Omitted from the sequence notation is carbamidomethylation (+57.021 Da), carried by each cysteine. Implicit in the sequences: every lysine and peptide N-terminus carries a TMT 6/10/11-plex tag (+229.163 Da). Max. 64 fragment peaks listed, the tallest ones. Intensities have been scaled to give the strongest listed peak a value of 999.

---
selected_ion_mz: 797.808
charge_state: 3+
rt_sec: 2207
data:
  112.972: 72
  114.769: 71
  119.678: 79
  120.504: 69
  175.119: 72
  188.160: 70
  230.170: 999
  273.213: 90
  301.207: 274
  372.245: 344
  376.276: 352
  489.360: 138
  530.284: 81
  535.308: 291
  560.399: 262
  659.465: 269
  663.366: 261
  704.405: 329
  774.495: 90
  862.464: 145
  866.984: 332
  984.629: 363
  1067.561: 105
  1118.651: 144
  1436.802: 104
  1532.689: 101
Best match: AAYQQATSKPLDVALK
Conf.: 0.99
Calculated mass: 2390.4142 Da | Explained intensity: 82% | Bond coverage: 11 of 15 | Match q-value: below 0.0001 | Organism: Danio rerio
What each peak is:
| m/z | ion |
|---|---|
| 376.276 | y_1 +K |
| 489.360 | y_2 +L |
| 560.399 | y_3 +A |
| 659.465 | y_4 +V |
| 774.495 | y_5 +D |
| 984.629 | y_7 +PL |
| 301.207 | b_1 +A |
| 372.245 | b_2 +A |
| 535.308 | b_3 +Y |
| 663.366 | b_4 +Q |
| 862.464 | b_6 +QA |
| 704.405 | b_9^2 +TSK |
| 866.984 | b_12^2 +PLD |
| 273.213 | a_1 |
| 230.170 | whole tag |

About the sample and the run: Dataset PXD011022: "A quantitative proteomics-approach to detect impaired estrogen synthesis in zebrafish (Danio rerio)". Sample origin: Danio rerio. Sample details: material: testis; time: 21 days exposure. Protein cleavage by trypsin. The instrument in this experiment was Q Exactive.